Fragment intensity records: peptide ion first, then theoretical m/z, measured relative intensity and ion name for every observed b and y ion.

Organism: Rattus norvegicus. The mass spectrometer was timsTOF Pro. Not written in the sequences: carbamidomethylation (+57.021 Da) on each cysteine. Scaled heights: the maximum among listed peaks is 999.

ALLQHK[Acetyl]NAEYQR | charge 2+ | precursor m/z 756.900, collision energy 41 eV
(298.213,428) b3
(466.241,198) y3
(563.330,595) b5
(595.283,484) y4
(666.321,468) y5
(733.436,658) b6
(780.363,325) y6
(950.469,999) y7
(1087.528,389) y8
(1210.621,396) b10
(1215.587,71) y9

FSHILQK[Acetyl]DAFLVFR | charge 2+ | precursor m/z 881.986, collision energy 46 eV
(322.187,229) y2
(372.167,999) b3
(421.256,397) y3
(485.251,855) b4
(534.340,108) y4
(598.335,120) b5
(681.408,554) y5
(726.393,578) b6
(752.445,650) y6
(867.472,674) y7
(896.499,891) b7
(1037.578,710) y8
(1165.636,265) y9
(1229.631,120) b10
(1278.720,373) y10
(1391.805,674) y11

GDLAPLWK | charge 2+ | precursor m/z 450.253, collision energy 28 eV
(286.140,460) b3
(333.192,561) y2
(446.276,656) y3
(454.230,678) b5
(543.329,795) y4
(614.366,999) y5
(727.450,700) y6